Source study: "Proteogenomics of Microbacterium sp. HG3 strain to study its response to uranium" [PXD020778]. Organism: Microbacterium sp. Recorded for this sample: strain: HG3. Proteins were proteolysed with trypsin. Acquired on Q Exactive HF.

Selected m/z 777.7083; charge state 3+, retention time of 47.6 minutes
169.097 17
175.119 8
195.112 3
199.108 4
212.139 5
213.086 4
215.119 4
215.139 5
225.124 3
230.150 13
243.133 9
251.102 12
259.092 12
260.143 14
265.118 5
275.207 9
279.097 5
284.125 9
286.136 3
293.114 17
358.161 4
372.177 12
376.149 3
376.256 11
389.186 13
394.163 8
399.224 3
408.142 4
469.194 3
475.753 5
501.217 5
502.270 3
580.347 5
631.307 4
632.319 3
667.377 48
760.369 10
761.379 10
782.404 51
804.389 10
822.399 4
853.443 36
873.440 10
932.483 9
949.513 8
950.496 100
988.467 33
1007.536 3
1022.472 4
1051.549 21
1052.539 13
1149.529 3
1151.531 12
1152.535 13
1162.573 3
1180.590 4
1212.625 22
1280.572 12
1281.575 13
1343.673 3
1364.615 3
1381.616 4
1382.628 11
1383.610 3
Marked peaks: {"int PA": 169.097, "int TP": 199.108, "int TK-H2O": 212.139, "int EL-CO": 215.139, "int EL-H2O": 225.124, "int TK": 230.150, "int EL": 243.133, "int DY-CO": 251.102, "int EE": 259.092, "b2+": 260.143, "int YE-CO": 265.118, "y2+": 275.207, "int DY": 279.097, "int PAN(deam)": 284.125, "int YE": 293.114, "int ELD": 358.161, "int ELE": 372.177, "int YET-H2O": 376.149, "y3+": 376.256, "b3+": 389.186, "int YET": 394.163, "int DYE": 408.142, "y9++": 475.753, "int ELEE": 501.217, "b4+": 502.270, "y5+": 580.347, "b5+": 631.307, "y6+": 667.377, "y7+": 782.404, "y8+": 853.443, "b7+": 873.440, "y9-H2O+": 932.483, "y9+": 950.496, "b8+": 988.467, "y10+": 1051.549, "b9+": 1151.531, "b9+ 13C": 1152.535, "y11-H2O+": 1162.573, "y11+": 1180.590, "b10+": 1280.572, "b10+ 13C": 1281.575, "b11+": 1381.616}
Candidate: MKELEELDYETPAN(deam)SGFTKK
Posterior probability: 0.99
Other candidates: none close
Modified residues: deamidation on N14
Chemical formula: C102H159N23O37S
Explained intensity: 81%
Observed mass: 2330.103 Da